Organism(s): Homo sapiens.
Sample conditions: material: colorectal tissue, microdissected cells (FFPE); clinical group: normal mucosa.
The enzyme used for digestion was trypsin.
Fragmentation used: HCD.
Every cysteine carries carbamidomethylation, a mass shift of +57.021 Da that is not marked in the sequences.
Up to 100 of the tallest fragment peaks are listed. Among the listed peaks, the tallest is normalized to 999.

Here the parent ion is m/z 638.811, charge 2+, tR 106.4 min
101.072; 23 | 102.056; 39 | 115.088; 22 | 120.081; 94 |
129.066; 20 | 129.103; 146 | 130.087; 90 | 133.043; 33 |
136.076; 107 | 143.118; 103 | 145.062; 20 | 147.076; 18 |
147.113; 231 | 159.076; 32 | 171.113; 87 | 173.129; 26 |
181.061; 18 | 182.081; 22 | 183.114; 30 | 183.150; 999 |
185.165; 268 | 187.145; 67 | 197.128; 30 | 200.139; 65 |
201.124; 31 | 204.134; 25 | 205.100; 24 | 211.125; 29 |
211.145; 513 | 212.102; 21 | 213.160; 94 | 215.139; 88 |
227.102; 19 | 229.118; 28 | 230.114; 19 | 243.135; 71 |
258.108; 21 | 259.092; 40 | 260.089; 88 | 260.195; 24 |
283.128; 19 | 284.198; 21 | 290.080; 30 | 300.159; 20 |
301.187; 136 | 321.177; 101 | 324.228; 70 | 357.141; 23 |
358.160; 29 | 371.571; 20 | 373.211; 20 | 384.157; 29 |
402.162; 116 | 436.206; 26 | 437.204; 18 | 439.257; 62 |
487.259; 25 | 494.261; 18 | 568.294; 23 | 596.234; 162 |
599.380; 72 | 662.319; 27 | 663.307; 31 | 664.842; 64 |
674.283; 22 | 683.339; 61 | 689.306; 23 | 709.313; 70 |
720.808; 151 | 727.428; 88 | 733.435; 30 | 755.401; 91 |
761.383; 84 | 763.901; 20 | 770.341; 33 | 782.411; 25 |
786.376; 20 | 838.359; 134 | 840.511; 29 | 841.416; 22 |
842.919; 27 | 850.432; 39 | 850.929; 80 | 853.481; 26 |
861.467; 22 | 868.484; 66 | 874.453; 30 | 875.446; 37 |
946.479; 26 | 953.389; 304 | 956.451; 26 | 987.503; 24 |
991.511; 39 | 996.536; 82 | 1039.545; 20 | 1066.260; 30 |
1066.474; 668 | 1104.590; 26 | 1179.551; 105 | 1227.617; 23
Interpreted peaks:
mz,ion
102.056,immonium E
129.103,y1-H2O
130.087,y1-NH3
133.043,immonium C(cam)
147.113,y1
183.150,a2
201.124,int. LD-CO
211.145,b2
215.139,int. EI-CO
229.118,int. LD
243.135,int. EI
321.177,y3
324.228,b3
358.160,int. LDE
436.206,y4
439.257,b4
568.294,b5
596.234,y5
709.313,y6
838.359,y7
841.416,b7
953.389,y8
956.451,b8
1066.474,y9
1179.551,y10
Top hit: PILDEICDSSK
Certainty: very strong
Elemental formula: C53H89N13O21S
Intensity explained: 54%
Protein: Ras GTPase-activating protein 2 (RASA2, Q15283)
Precursor neutral mass: 1275.607 Da
Order not fixed by the main ion series: none